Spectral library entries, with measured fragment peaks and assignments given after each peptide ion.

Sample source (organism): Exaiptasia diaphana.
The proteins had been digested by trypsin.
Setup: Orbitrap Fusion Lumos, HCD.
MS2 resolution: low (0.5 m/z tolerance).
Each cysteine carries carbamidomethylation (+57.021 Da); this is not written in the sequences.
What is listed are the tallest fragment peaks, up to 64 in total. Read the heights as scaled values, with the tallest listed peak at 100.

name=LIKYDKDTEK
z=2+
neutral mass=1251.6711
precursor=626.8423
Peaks
129.11	87 = y1-H2O
130.14	13
136.07	4 = Imm-Y
147.13	19 = y1
175.19	5
199.18	65 = a2
200.18	8
227.19	14 = b2
242.23	7
258.15	6 = y2-H2O
355.29	4 = b3
377.30	17 = y3
407.27	5
430.35	5
449.93	4 = y7++
492.25	10 = y4
493.27	4 = y4 13C
505.04	22 = y8-H2O++
506.04	8
514.04	100 = y8++
518.41	7 = b4
519.52	4
522.38	4
529.42	10
535.44	4
561.46	4
562.79	6
570.36	15 = y9++
570.98	13
574.04	7
575.17	6
587.30	5
594.45	5
595.38	5
600.22	5
605.21	5
609.21	8
610.09	9
618.03	29 = precursor-H2O++
618.89	8
620.42	20 = y5
621.43	6 = y5 13C
632.45	5
633.44	6 = b5
650.38	5
706.18	5
735.41	25 = y6
736.43	10 = y6 13C
752.39	7
753.38	4
824.38	6
858.53	5 = b7-H2O
862.44	5
876.50	6 = b7
880.47	19 = y7-H2O
881.47	10
898.48	80 = y7
899.46	35 = y7 13C
1008.62	7 = y8-H2O
1009.53	5
1026.60	73 = y8
1027.64	42 = y8 13C
1106.64	5 = b9
1139.68	4 = y9
//
Est. probability: 99%

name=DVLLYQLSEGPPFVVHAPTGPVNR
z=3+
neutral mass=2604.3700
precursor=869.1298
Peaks
120.15	33 = Imm-F
129.18	24
136.09	28 = Imm-Y
187.14	23 = a2
215.15	63 = b2
233.20	34
244.22	49
261.18	51
292.19	20
294.21	27
328.24	95 = b3
330.12	19
331.15	20
349.16	18
407.29	31
408.27	24
437.25	32
438.21	19
441.33	50 = b4
444.25	58
462.25	63
521.38	20
575.33	82
576.33	36
584.37	18
585.41	18
608.36	23 = b11++
652.46	34
653.41	27
740.48	100 = y7
741.47	35 = y7 13C
744.60	89 = y14++
745.39	29
755.48	24
772.88	50 = y15++
773.59	40
781.46	18
811.50	48 = y8
812.44	23 = y8 13C
828.61	18 = y16-H2O++ or b7-NH3
851.49	22
880.83	54 = y17++
881.68	60
895.61	45
896.58	57
897.56	24
937.69	57 = y18++
948.53	76 = y9
949.54	35 = y9 13C
992.82	26
993.50	20
1001.80	22 = y19++
1024.59	35
1025.60	49
1026.56	18
1047.60	48 = y10
1048.64	22 = y10 13C
1083.32	54 = y20++
1123.71	31
1124.67	57
1125.63	27
1271.78	38
1272.79	18
1390.80	18 = y13
//
Est. probability: 99%

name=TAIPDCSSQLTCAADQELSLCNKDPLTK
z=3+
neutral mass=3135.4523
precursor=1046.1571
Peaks
129.08	9 = y1-H2O
133.09	6
145.12	19 = a2
173.07	44 = b2
185.08	9
213.09	13
230.16	9 = y2-H2O
248.15	23 = y2
258.11	9 = a3
345.24	7
369.18	7
373.19	26 = b7++
374.15	7
458.34	100 = y4
459.28	27 = y4 13C
460.14	20
517.94	10
519.29	7
573.29	12 = y5
574.20	6
588.39	7 = y10++
645.46	10
675.31	10
701.43	12 = y6
760.36	7
765.04	9
771.38	6
788.41	15
789.38	9
815.39	12 = y7
831.59	8
889.50	13
890.33	7
901.89	10 = y16++
946.37	9
951.44	16 = y25+++
952.26	10
960.43	7 = b9
975.56	22 = y8
976.64	10 = y8 13C
977.51	7
981.77	6
983.29	7
1032.72	30 = y18++
1033.69	12
1040.91	8
1088.77	27
1089.81	36
1090.67	8
1120.49	8
1153.41	6
1175.62	20 = y10
1176.66	18 = y10 13C
1177.70	7
1196.97	12 = y21++
1197.89	8
1198.90	17
1240.40	13 = y22++
1288.78	12 = y11
1289.65	9 = y11 13C
1306.63	7 = a12
1418.04	7
1426.78	9
1427.93	9
//
Est. probability: 99%

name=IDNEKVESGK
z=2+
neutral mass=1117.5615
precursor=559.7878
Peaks
129.14	82 = y1-H2O
130.09	28
147.14	35 = y1
183.12	38
200.18	66
201.16	26
229.23	17 = b2
291.22	21 = y3
389.93	20
402.96	17
407.70	17
420.23	17 = y4
434.03	24
442.32	18
446.01	54 = y8++
447.28	23
448.23	17
457.48	21
458.61	19
463.04	48
464.07	30
465.03	20
466.05	36
472.06	29
474.37	16
483.97	50
490.15	52
495.14	35
496.24	20
497.65	19
498.56	23
502.42	18
503.24	65 = y9++
503.93	41
504.81	20
507.55	100
508.82	24
512.68	19
513.97	21
515.33	21
519.30	45 = y5
523.65	26
524.36	31
525.12	18
533.63	16
539.12	19
541.69	42
542.39	25
550.63	59 = precursor-H2O++
551.26	48
551.99	17
577.77	19
586.53	19
647.48	24 = y6
668.41	21
701.38	23
702.44	18
776.54	18 = y7
814.56	82
815.53	43
890.49	30 = y8
891.59	17 = y8 13C
1005.62	27 = y9
1006.57	16 = y9 13C
//
Est. probability: 99%

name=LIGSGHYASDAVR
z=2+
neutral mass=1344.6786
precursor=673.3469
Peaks
117.17	22
129.12	33
130.14	9
143.13	7
147.16	11
167.13	7
173.13	7
175.12	22 = y1
186.10	9
199.25	21 = a2
200.23	11
201.20	7
211.23	20
216.16	7
218.20	8
227.16	7 = b2
228.18	32
244.21	9
285.20	9
301.17	8
304.29	8
315.22	9
345.27	13 = y3
414.32	8
429.27	7
459.68	10 = y8++
460.38	7 = y4
504.32	9
532.38	7
547.34	9 = y5
560.53	26 = y11++
561.34	14
600.43	8 = y6-H2O
609.44	7
614.74	14
615.52	17
616.69	11
617.49	11
618.45	21 = y6
619.44	8 = y6 13C
655.58	12
656.45	15
664.61	8 = precursor-H2O++
690.39	21
691.39	8
781.43	22 = y7
782.46	12 = y7 13C
800.50	8
801.43	8
819.43	29
820.44	15
889.46	9
932.54	31
933.51	16
943.55	11
975.53	8 = y9
1061.57	11
1062.51	10 = y10
1118.58	100
1119.58	99 = y11
1120.57	39 = y11 13C
1121.66	9
1229.60	9
1230.60	8
//
Est. probability: 99%

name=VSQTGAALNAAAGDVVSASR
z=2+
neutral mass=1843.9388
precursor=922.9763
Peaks
129.20	16
159.14	12 = a2
175.18	15 = y1
185.23	10
187.23	9 = b2
212.17	9
213.21	9
216.26	8
230.15	20
262.26	9 = y2
297.24	11 = b3-H2O
299.23	12
301.20	14
313.28	9
315.29	9 = b3 or y3-H2O
341.24	12
356.27	14
398.30	9 = b4-H2O
410.31	8
412.29	13
414.30	9
420.32	25 = y4
427.28	18
428.25	9
455.30	9 = b5-H2O
481.27	12
498.34	19
499.35	12
516.39	12 = a6
519.37	16 = y5
526.30	10 = b6-H2O
527.30	8
597.34	10 = b7-H2O
598.42	9
611.35	9
615.36	11 = b7
618.50	42 = y6
619.46	13 = y6 13C
710.42	9 = b8-H2O
733.42	9 = y7
790.47	39 = y8
791.48	17 = y8 13C
861.49	50 = y9
862.52	21 = y9 13C
905.65	10
913.66	12 = b10
932.53	58 = y10
933.57	32 = y10 13C
1003.58	53 = y11
1004.57	28 = y11 13C
1100.63	11 = y12-NH3
1117.64	100 = y12
1118.63	56 = y12 13C
1119.63	16
1230.72	62 = y13
1231.72	44 = y13 13C
1232.67	14
1301.74	49 = y14
1302.75	35 = y14 13C
1303.79	12
1372.79	16 = y15
1373.79	11 = y15 13C
1429.82	25 = y16
1430.81	22 = y16 13C
//
Est. probability: 99%